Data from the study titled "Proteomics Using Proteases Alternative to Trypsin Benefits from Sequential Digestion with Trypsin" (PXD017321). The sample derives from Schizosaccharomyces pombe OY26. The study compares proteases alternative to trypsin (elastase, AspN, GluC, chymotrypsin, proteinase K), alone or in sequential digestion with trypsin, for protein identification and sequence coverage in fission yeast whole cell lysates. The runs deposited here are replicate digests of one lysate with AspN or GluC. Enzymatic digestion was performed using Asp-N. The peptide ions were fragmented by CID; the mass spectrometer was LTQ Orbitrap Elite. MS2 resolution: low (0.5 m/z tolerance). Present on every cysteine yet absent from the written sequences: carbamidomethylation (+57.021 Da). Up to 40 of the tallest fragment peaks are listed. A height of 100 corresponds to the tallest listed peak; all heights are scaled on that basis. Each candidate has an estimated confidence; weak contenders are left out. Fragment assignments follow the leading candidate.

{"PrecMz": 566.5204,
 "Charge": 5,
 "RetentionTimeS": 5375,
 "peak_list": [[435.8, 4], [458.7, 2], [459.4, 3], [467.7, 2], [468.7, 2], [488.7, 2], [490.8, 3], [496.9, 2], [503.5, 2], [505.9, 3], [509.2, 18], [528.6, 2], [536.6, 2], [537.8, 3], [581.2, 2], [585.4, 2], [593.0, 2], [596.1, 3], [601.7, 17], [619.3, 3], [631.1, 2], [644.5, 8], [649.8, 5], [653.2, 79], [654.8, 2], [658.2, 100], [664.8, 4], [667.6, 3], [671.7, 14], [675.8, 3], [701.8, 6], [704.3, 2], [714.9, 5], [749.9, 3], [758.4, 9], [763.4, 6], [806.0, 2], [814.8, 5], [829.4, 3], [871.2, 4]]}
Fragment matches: 601.7 = y11^2 | 658.2 = y12^2 | 509.2 = y14^3 | 653.2 = b11^2
Sequences that fit:
1. DVKSQKVEFENPLILLSEKKVSAVQ (90%)
Error: -1.4 ppm
Bond coverage: 3 of 24
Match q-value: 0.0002
From protein: Heat shock protein 60, mitochondrial (hsp60, Q09864)
Location: 238-262
Protein's organism: Schizosaccharomyces pombe
Order not shown by the fragments: D1-N11, P12-L13, L15-Q25